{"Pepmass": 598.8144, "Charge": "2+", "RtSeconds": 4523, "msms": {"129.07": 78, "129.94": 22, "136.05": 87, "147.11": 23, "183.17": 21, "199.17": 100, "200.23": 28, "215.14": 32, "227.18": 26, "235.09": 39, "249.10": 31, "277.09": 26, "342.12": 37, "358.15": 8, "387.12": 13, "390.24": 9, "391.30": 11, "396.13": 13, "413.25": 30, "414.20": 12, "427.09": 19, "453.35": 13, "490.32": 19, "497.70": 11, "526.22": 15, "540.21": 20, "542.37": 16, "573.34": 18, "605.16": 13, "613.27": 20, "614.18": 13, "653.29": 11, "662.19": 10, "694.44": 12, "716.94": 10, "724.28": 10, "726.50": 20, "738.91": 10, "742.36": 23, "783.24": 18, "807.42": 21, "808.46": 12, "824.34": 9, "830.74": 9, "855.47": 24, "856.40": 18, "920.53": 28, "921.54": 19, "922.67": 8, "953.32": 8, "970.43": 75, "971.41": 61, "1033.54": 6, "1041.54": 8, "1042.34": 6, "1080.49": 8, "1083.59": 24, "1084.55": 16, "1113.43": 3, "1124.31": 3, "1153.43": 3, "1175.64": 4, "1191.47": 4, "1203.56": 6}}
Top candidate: LLDIESLYCK
Conf.: firm, 99%
Mass error: -1.3 ppm; Intensity explained: 47%; Bonds covered: 8 of 9; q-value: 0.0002
Annotation:
129.07	y1-H2O
136.05	immonium Y
147.11	y1
199.17	a2
227.18	b2
342.12	b3
396.13	y3-NH3
413.25	y3
526.22	y4
542.37	y9 2+
613.27	y5
653.29	b6-H2O
742.36	y6
855.47	y7
970.43	y8
1033.54	b9-NH3
1083.59	y9
1084.55	y9 iso1

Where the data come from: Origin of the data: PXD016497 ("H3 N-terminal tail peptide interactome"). The sample under study is from Xenopus laevis. Sample conditions: material: egg extract; extract: biotinylated H3.3 N-terminal tail peptide pull-down, streptavidin beads. Proteolytic enzyme: trypsin. The instrument in this experiment was Orbitrap Fusion; ions were fragmented by HCD. Fragment tolerance: 0.5 m/z.